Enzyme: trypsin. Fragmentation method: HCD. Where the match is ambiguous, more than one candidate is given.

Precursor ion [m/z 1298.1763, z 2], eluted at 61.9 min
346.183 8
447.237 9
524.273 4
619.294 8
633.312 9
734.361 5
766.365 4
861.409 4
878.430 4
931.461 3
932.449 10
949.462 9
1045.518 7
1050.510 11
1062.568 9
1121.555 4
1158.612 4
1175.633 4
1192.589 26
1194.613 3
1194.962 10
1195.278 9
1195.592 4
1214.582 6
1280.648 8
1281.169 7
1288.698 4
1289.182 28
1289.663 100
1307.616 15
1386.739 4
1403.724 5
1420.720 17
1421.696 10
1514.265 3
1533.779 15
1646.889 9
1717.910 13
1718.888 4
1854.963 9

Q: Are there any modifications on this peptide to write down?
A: No, none to report.

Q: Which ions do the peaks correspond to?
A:
y4	346.183
y6 +SW	619.294
y7 +F	766.365
y10 +GQV	1050.510
y11 +A	1121.555
y12 +A	1192.589
y13 +D	1307.616
y14 +L	1420.720
y15 +L	1533.779
y16 +L	1646.889
y17 +A	1717.910
y18 +H	1854.963
b8	878.430
b9 +A	949.462
b10 +L	1062.568
b11 +L	1175.633
b5-NH3	524.273
b8-NH3	861.409
b9-H2O	931.461
b9-NH3	932.449
b10-NH3	1045.518
b11-NH3	1158.612
b13-NH3	1386.739
p-H2O(2+)	1289.182
p-NH3(2+)	1289.663

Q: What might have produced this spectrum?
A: QLELGAEHALLLDAAGQVFSWGGGR
P(correct): 0.99